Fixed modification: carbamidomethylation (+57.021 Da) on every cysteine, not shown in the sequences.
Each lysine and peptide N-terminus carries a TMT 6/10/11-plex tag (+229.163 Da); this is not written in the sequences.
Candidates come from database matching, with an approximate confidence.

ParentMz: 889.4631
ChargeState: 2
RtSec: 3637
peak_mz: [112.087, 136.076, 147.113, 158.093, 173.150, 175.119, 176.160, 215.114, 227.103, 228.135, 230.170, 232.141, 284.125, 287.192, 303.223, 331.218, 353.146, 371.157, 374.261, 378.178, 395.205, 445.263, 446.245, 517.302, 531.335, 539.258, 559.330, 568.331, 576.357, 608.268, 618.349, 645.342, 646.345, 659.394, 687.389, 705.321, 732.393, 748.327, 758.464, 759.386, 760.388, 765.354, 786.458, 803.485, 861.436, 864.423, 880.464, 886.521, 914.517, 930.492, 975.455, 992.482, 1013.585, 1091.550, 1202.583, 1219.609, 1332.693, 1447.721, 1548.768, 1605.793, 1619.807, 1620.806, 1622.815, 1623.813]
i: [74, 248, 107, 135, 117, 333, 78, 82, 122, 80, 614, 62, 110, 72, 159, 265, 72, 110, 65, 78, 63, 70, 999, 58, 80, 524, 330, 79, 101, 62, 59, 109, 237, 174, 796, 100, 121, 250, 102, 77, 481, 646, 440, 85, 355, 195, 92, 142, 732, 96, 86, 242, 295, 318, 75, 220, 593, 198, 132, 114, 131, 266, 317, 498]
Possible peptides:
1. TDLQVQVPEGSYGR: probable
Modified residues: only the fixed ones
Chemical formula: C74[13C]4H125N20[15N]O26
Calculated monoisotopic mass: 1776.9209 Da
Mass error: -5.2 ppm
Explained intensity: 71%
Bond coverage: 11 of 13
From protein: Deoxyuridine 5'-triphosphate nucleotidohydrolase (dUTPase, Q9V3I1)
Protein positions: 64-77
Order not shown by the fragments: P8-E9, G10-S11
Annotation: 175.119 y1; 232.141 y2; 395.205 y3; 539.258 y5; 765.354 y7; 864.423 y8; 992.482 y9; 1091.550 y10; 1219.609 y11; 1332.693 y12; 1447.721 y13; 331.218 b1; 446.245 b2; 559.330 b3; 687.389 b4; 786.458 b5; 914.517 b6; 1013.585 b7; 158.093 y1-NH3; 215.114 y2-NH3; 378.178 y3-NH3; 748.327 y7-NH3; 975.455 y9-NH3; 1202.583 y11-NH3; 303.223 a1; 531.335 a3; 659.394 a4; 758.464 a5; 886.521 a6; 880.464 precursor-H2O++; 227.103 int(PE); 228.135 int(QV); 284.125 int(PEG); 371.157 int(PEGS); 112.087 imm R-NH3; 136.076 imm Y; 230.170 intact tag

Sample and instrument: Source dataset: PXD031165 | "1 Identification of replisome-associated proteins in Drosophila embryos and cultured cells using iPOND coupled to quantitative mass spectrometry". Sample: Drosophila melanogaster. Conditions of this sample: extract: iPOND streptavidin pull-down of EdU-labelled nascent chromatin; multiplexed conditions: EdU pulse and thymidine chase replicates. The protease here was trypsin. The spectra were recorded with HCD fragmentation.